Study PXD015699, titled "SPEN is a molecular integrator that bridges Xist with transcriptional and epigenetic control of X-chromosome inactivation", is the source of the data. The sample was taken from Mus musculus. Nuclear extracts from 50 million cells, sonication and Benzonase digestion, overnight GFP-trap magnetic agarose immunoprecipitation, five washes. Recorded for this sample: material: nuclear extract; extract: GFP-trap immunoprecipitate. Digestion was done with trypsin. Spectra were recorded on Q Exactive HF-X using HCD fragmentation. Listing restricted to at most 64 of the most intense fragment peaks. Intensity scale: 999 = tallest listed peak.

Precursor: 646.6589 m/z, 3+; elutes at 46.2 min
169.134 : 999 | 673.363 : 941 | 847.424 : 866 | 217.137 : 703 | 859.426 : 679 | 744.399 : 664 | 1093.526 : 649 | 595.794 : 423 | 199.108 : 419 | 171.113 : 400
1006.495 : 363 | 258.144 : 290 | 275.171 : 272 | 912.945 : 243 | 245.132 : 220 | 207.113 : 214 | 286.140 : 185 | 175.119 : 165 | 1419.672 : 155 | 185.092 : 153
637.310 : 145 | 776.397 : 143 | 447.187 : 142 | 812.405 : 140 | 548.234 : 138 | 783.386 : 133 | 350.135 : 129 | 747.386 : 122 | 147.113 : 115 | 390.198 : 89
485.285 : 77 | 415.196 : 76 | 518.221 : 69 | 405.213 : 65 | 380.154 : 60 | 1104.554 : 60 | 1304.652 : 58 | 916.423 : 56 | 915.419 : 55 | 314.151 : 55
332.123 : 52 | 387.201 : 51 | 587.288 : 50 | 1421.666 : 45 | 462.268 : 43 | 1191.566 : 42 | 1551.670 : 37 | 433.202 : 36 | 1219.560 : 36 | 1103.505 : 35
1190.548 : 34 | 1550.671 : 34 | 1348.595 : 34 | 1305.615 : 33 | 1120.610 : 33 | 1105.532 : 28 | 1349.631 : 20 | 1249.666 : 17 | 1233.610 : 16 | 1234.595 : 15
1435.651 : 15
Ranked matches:
  LMAEDEEGYRKLIDQK: 90%
Modifications: none
Calculated mass: 1936.9564 Da
Error: -0.8 ppm
Share of listed intensity explained: 27%
Annotation: y1 (147.11), a2 (217.14), b2 (245.13), y2-NH3 (258.14), y2 (275.17), int EGY-H2O (332.12), int EGY (350.14), y3 (390.20), y12 2+ (747.39), y14 2+ (847.42), y15 2+ (912.95)
Likely also present: TPSFDAPNSLSR (2+, m/z 646.32): y1 (175.12), b2 (199.11), b3 (286.14), y4 (462.27), b5 (548.23), y6 (673.36), y7 (744.40), y8 (859.43), y9 (1006.50), y10 (1093.53)